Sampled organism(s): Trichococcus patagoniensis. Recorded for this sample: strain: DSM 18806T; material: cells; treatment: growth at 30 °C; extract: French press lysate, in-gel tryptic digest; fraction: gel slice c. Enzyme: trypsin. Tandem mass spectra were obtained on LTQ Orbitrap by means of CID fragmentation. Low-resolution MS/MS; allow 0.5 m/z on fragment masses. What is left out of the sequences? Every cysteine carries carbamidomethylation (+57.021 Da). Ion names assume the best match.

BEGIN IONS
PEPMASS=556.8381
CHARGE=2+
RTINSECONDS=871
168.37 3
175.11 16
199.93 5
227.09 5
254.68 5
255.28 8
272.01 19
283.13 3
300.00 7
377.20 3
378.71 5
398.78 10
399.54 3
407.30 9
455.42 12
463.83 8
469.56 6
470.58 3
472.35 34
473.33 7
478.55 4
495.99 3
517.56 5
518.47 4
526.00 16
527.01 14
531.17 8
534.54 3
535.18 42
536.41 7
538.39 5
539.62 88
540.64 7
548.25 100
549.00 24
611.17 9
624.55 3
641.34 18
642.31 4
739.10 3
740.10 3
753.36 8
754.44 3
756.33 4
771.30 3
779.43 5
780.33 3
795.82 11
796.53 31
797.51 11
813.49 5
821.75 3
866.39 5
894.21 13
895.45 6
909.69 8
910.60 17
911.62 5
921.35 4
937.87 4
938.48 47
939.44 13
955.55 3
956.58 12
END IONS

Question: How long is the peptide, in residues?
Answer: A total of 9 residues.

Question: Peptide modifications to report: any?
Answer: No, nothing to report.

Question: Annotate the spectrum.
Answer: y_1 (175.11), a_2 (272.01), y_7^2+ (407.30), y_4 (472.35), y_4 M+1 (473.33), prec-18^2+ (548.25), b_5 (641.34), b_5 M+1 (642.31), y_6 (756.33), y_7 (813.49), a_8 (910.60), b_8 (938.48), b_8 M+1 (939.44)

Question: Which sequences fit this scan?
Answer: WLGKRPTVR
Probability: 99%

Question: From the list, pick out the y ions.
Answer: y1, y4, y6 and y7.

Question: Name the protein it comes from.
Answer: Large ribosomal subunit protein uL2 (rplB, A0A2T5IPC1), residues 213 to 221.